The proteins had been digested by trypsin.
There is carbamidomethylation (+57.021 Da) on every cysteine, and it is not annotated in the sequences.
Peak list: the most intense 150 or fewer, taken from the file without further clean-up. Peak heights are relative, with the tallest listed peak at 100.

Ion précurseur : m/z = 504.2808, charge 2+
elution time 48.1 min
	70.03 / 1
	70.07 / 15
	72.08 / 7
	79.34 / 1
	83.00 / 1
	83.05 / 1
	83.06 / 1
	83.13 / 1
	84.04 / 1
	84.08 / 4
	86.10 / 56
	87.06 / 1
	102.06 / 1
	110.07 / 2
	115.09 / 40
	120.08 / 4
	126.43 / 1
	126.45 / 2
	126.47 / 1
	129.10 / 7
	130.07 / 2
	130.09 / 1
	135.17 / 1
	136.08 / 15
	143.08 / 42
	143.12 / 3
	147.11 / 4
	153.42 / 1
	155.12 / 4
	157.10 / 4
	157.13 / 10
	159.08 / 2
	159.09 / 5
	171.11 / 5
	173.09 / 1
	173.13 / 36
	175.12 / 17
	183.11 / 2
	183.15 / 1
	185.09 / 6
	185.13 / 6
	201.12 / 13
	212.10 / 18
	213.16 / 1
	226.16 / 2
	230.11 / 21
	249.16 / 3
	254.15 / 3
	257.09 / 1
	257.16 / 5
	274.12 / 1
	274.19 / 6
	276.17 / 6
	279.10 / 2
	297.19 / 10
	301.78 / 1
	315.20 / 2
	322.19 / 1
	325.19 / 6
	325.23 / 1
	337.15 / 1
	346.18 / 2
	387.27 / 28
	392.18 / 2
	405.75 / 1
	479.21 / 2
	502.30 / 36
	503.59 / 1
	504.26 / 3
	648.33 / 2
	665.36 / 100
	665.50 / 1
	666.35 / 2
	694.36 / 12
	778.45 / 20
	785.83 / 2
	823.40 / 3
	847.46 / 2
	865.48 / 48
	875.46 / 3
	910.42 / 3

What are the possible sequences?
* AASLYDIVR	99%

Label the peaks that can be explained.
imm V = 72.08, imm L/I = 86.10, a2 = 115.09, imm Y = 136.08, b2 = 143.08, internal-AS = 159.08, internal-SL-CO = 173.13, y1 = 175.12, internal-SL-H2O = 183.11, internal-SL = 201.12, b3-H2O = 212.10, internal-IV = 213.16, b3 = 230.11, y2-NH3 = 257.16, y2 = 274.19, internal-YD = 279.10, b4-H2O = 325.19, y3 = 387.27, internal-LYD = 392.18, y4 = 502.30, y5-NH3 = 648.33, y5 = 665.36, y6 = 778.45, y7 = 865.48